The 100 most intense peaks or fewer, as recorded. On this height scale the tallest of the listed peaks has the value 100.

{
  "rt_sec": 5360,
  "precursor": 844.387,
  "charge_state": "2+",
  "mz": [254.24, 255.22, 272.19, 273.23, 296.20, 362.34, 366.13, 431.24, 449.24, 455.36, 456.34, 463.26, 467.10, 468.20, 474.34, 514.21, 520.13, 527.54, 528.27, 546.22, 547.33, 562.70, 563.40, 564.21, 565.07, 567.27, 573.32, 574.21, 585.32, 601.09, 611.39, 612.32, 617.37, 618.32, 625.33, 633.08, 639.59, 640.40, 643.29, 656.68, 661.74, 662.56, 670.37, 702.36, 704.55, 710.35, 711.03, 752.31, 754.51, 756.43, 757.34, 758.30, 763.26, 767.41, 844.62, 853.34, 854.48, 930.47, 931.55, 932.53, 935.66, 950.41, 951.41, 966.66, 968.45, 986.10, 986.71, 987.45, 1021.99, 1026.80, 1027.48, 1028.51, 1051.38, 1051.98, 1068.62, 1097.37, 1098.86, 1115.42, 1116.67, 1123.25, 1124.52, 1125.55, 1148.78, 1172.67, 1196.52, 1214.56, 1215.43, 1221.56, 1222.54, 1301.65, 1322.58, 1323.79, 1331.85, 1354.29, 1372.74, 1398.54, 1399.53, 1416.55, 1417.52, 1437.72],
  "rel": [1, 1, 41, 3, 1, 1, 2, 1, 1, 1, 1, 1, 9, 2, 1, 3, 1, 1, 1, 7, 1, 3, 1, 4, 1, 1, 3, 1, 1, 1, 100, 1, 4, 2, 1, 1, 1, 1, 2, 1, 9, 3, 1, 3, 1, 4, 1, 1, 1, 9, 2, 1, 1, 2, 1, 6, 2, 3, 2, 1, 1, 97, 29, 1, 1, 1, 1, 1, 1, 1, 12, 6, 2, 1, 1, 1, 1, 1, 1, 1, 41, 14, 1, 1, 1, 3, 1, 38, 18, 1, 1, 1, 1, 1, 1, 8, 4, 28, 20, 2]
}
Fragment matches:
- y2, 272.19
- y5, 573.32
- y6, 702.36
- y8, 930.47
- y9, 1027.48
- y9^2+, 514.21
- y10, 1124.52
- y10^2+, 562.70
- y11, 1221.56
- y11^2+, 611.39
- y12^2+, 661.74
- b4, 467.10
- b5, 564.21
- b11, 1214.56
- b13, 1416.55
- y13-H2O^2+, 710.35
- b5-H2O, 546.22
- b6-H2O, 643.29
- b13-H2O, 1398.54
- b4 iso1, 468.20
- b5-H2O iso1, 547.33
- b5 iso1, 565.07
- y5 iso1, 574.21
- y8 iso1, 931.55
- y9 iso1, 1028.51
- y10 iso1, 1125.55
- b11 iso1, 1215.43
- y11 iso1, 1222.54
- b13-H2O iso1, 1399.53
- b13 iso1, 1417.52
First choice: SYDTPPPPMEVSDPR
Certainty: 99%
Modified residues: none; Formula: C73H110N18O26S; Calculated mass: 1686.7559 Da; Bonds covered: 9 of 14; Observed mass: 1686.759 Da; Order not fixed by the main ion series: S1-D3, P8-M9, S12-D13, P14-R15

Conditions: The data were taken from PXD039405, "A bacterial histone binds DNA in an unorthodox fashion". Sample conditions: organism: Bdellovibrio bacteriovorus; material: cells; extract: sucrose gradient top fraction (soluble cytosolic proteins); method: LTQ Orbitrap Velos, CID, 120 min stepped gradient. The enzyme used for digestion was trypsin. Spectra were acquired by CID fragmentation. The fragment scans are low resolution (about ±0.5 m/z).